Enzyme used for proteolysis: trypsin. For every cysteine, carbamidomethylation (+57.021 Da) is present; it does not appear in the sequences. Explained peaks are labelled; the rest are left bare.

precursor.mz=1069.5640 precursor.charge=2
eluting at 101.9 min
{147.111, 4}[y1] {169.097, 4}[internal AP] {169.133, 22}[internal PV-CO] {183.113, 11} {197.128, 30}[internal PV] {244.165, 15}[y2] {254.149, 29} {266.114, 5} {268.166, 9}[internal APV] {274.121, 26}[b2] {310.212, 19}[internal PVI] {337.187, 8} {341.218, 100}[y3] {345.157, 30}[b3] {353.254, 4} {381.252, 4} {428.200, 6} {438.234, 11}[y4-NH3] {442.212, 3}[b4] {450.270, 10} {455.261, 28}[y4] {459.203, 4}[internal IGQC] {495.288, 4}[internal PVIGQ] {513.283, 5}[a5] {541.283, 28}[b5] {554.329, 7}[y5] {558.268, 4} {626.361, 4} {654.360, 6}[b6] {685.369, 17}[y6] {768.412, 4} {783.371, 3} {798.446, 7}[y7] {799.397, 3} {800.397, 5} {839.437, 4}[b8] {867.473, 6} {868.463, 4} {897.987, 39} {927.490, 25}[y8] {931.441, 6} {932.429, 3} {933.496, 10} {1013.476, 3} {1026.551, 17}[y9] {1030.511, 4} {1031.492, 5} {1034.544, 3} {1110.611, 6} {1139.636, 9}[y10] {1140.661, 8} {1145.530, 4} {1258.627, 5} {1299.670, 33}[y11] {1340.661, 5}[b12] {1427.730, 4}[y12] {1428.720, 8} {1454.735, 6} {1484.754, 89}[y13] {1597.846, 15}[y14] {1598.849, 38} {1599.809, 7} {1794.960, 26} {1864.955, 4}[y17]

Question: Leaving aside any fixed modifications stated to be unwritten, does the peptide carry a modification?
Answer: No modification to report.

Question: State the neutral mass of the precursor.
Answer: Result 2137.113 Da; calc: (m/z − 1.00728) × 2.

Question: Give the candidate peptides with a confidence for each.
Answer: LCAPVIGQCLVELMVNPPK
ID confidence: very high
Could also be: n/a

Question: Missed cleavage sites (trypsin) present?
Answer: There are none.

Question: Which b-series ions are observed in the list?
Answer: b2, b3, b4, b5, b6, b8 and b12.